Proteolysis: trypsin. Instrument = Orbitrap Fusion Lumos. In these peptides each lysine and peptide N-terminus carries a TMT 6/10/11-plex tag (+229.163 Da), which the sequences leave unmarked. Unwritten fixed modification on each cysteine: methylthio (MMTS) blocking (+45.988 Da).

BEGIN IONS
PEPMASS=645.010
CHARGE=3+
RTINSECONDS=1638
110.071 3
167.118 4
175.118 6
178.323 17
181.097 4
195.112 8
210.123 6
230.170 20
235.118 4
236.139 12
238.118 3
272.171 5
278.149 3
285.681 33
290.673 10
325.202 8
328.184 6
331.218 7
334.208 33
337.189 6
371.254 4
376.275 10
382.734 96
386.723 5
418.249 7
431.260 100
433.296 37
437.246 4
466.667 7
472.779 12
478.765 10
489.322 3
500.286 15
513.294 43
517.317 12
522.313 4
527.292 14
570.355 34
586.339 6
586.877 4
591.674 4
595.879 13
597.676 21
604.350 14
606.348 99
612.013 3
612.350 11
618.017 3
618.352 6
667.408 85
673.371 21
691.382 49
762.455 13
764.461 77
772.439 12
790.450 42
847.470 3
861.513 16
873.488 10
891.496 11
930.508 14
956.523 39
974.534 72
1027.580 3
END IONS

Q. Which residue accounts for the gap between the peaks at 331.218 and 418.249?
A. The two peaks differ by 87.031; this matches serine (S), residue mass 87.032.

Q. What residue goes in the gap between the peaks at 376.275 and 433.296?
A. They sit 57.021 apart, and that matches glycine (G) (residue mass 57.021).

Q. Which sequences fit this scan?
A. TSVSSVTT(+79.97)PPPHGK, 0.98

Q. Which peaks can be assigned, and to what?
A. y1 +K (376.28), y2 +G (433.30), y3 +H (570.36), y3++ (285.68), y4 +P (667.41), y4++ (334.21), y5 +P (764.46), y5++ (382.73), y6 +P (861.51), y6++ (431.26), b1 +T (331.22), b2 +S (418.25), b3 +V (517.32), b4 +S (604.35), b5 +S (691.38), b6 +V (790.45), b7 +T (891.50), y7-H3PO4++ (472.78), b4-H2O (586.34), b5-H2O (673.37), b6-H2O (772.44), b7-H2O (873.49), b8-H3PO4 (974.53), a3 (489.32), a6 (762.46), prec-H3PO4+++ (612.35), int PP-CO (167.12), int PP (195.11), int PH (235.12), Imm-H (110.07), intact tag (230.17)